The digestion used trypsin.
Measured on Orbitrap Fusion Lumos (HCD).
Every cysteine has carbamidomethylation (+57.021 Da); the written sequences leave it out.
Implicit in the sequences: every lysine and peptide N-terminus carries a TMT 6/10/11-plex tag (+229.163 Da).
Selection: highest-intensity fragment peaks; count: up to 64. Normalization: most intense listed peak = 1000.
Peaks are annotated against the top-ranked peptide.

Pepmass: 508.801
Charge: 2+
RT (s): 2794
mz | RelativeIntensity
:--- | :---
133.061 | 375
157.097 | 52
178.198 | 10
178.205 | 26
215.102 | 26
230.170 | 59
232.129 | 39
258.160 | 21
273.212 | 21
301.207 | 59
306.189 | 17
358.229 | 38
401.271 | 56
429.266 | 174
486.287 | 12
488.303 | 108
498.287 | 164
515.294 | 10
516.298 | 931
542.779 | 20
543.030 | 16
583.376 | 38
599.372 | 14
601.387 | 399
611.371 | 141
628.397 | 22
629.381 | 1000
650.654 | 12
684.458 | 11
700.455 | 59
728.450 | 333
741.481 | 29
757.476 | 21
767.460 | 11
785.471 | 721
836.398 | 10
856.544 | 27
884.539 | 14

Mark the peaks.
133.061 y1 +N, 232.129 y2 +V, 301.207 b1 +A, 358.229 b2 +G, 429.266 b3 +A, 516.298 b4 +S, 629.381 b5 +I, 728.450 b6 +V, 785.471 b7 +G, 884.539 b8 +V, 215.102 y2-NH3, 498.287 b4-H2O, 611.371 b5-H2O, 767.460 b7-H2O, 273.212 a1, 401.271 a3, 488.303 a4, 601.387 a5, 700.455 a6, 757.476 a7, 856.544 a8, 157.097 internal VG, 230.170 tag ion

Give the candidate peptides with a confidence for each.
{"AGASIVGVN": "99%"}

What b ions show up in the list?
b1, b2, b3, b4, b5, b6, b7 and b8.